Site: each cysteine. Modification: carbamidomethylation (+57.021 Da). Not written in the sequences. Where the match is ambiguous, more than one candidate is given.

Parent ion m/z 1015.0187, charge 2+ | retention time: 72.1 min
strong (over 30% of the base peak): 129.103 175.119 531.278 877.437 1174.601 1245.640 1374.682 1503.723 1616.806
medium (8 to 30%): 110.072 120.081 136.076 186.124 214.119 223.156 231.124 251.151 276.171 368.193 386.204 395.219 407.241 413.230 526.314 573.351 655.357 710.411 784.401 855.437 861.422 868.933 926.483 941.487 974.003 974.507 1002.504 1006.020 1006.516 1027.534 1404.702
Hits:
  FKHLEEAFTSEHWLVR (confident)
Precursor mass error: +0.5 ppm
Intensity explained: 75%
Cleavages seen: 12 of 15
Observed mass: 2028.023 Da
Order not fixed by the main ion series: S10-E11, W13-V15
Ion assignments: y14²⁺ (877.437), y12 (1503.723), y13 (1616.806), y11 (1374.682), y10 (1245.640), y9 (1174.601), y1 (175.119), y8 (1027.534), a8 (974.507), parent-H2O²⁺+i (1006.516), int(HL) (251.151), b4 (526.314), Imm-H (110.072), b3-H2O (395.219), y5 (710.411), b3 (413.230), b5 (655.357), y7 (926.483), int(HL-CO) (223.156), b2 (276.171), b7 (855.437), parent-H2O²⁺ (1006.020), b8 (1002.504), b6 (784.401), y4 (573.351), y15²⁺ (941.487), Imm-F (120.081)

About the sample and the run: Sampled organism(s): Homo sapiens. Recorded for this sample: material: bladder tissue; method: LC-MS/MS, Q Exactive HF. Proteins were subjected to digestion with trypsin. Fragmentation: HCD.